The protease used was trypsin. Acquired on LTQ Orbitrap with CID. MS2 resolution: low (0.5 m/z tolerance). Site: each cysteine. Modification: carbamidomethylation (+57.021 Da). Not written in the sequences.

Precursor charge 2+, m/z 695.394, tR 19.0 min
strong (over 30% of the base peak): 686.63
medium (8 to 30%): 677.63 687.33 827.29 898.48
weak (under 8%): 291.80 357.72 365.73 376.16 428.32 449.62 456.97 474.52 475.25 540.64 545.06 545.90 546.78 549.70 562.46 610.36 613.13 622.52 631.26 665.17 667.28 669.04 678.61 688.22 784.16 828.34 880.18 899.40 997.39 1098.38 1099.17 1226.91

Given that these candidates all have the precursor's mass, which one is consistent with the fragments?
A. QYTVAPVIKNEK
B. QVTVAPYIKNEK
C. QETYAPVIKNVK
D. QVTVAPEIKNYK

Best fit: A

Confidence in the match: very high
Peak assignments: p-H2O^2+ at 686.63, p-NH3^2+ at 687.33, y7 at 827.29, y8 at 898.48, y10 at 1098.38, y7 isotope at 828.34, b5-NH3 at 545.90, y8^2+ at 449.62, y9 at 997.39, y5 at 631.26, b4-NH3 at 475.25, b2 at 291.80, y8 isotope at 899.40